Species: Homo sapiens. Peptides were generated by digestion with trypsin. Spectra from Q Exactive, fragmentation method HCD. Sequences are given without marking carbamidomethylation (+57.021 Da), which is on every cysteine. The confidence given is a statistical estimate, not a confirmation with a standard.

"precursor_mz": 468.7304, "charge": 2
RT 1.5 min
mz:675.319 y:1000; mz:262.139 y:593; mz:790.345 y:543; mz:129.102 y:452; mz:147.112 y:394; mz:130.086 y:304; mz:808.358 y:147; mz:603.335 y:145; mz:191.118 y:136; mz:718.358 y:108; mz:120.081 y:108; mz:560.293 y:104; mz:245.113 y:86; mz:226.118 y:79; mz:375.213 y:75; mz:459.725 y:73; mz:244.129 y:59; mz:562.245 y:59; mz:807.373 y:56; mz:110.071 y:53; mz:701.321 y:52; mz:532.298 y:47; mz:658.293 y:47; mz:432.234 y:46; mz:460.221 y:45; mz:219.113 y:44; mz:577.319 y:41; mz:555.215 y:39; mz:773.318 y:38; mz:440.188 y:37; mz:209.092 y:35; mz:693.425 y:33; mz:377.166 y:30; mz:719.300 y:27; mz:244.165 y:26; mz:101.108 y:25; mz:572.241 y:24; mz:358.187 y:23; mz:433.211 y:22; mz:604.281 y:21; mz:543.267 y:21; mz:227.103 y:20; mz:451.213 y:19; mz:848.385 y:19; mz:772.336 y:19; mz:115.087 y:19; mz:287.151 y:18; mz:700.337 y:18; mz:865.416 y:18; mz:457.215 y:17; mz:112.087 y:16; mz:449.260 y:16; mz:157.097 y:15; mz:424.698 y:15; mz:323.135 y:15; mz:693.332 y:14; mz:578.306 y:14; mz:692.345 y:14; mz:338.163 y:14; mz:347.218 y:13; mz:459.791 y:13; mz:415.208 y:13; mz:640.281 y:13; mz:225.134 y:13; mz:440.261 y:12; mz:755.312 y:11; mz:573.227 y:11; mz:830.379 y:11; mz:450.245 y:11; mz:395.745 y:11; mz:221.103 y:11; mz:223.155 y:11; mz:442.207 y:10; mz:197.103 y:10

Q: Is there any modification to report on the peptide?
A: No modification to report.

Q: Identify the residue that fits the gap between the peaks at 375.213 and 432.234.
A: Gap 57.021: glycine (G), residue mass 57.021.

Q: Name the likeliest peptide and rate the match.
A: {"AFRGQDDK": "99%"}

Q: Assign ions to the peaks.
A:
| m/z | ion |
|---|---|
| 101.108 | Imm-K |
| 112.087 | Imm-R-NH3 |
| 120.081 | Imm-F |
| 129.102 | y1-H2O |
| 130.086 | y1-NH3 |
| 147.112 | y1 |
| 191.118 | a2 |
| 219.113 | b2 |
| 244.129 | y2-H2O |
| 245.113 | y2-NH3 |
| 262.139 | y2 |
| 338.163 | b6(2+) |
| 347.218 | a3 |
| 358.187 | b3-NH3 |
| 375.213 | b3 |
| 377.166 | y3 |
| 415.208 | b4-NH3 |
| 424.698 | y7-NH3(2+) |
| 432.234 | b4 |
| 433.211 | y7(2+) |
| 457.215 | internal RGQD |
| 459.725 | p-H2O(2+) |
| 460.221 | p-NH3(2+) |
| 532.298 | a5 |
| 543.267 | b5-NH3 |
| 560.293 | b5 |
| 562.245 | y5 |
| 658.293 | b6-NH3 |
| 675.319 | b6 |
| 700.337 | y6-H2O |
| 701.321 | y6-NH3 |
| 772.336 | b7-H2O |
| 773.318 | b7-NH3 |
| 790.345 | b7 |
| 848.385 | y7-NH3 |
| 865.416 | y7 |